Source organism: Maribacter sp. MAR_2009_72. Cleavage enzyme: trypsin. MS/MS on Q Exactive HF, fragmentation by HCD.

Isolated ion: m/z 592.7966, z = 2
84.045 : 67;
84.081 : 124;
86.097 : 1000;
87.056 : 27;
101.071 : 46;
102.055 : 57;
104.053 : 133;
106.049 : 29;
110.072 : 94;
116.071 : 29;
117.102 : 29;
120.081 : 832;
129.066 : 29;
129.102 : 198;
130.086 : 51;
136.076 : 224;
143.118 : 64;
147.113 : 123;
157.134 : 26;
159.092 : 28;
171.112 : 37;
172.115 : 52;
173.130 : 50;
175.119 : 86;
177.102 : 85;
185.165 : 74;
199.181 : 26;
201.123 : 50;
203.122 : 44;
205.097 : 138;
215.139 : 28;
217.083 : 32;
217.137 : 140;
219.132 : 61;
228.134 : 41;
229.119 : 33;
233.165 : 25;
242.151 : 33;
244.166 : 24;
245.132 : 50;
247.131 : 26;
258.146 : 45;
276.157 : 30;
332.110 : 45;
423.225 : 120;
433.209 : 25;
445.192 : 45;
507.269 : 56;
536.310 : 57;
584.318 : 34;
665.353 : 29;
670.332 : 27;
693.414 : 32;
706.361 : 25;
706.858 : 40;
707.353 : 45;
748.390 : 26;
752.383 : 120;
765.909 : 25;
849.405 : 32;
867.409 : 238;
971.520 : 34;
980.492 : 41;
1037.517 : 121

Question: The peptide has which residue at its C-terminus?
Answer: K, lysine.

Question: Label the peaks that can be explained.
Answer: 147.113 y(1) | 276.157 y(2) | 423.225 y(3) | 536.310 y(4) | 665.353 y(5) | 752.383 y(6) | 867.409 y(7) | 980.492 y(8) | 1037.517 y(9) | 205.097 b(2) | 433.209 b(4) | 129.102 y(1)-18 | 130.086 y(1)-17 | 258.146 y(2)-18 | 849.405 y(7)-18 | 177.102 a(2) | 143.118 internal-GI-28 | 171.112 internal-GI | 201.123 internal-ID-28 | 217.083 internal-SE | 229.119 internal-ID | 332.110 internal-DSE | 445.192 internal-IDSE | 84.045 imm(E-18) | 84.081 imm(K-17) | 86.097 imm(L/I) | 102.055 imm(E) | 120.081 imm(F)

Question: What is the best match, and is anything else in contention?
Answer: FGIDSEIFEK
Assignment confidence: 99%

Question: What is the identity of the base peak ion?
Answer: The peak at m/z 86.097 comes from imm(L/I), that is, the immonium ion of leucine or isoleucine.

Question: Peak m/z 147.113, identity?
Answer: The annotation at m/z 147.113 is y(1), which stands for the last residue (K), charge 1+.

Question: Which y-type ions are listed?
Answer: y1, y2, y3, y4, y5, y6, y7, y8 and y9.

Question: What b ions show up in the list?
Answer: b2 and b4.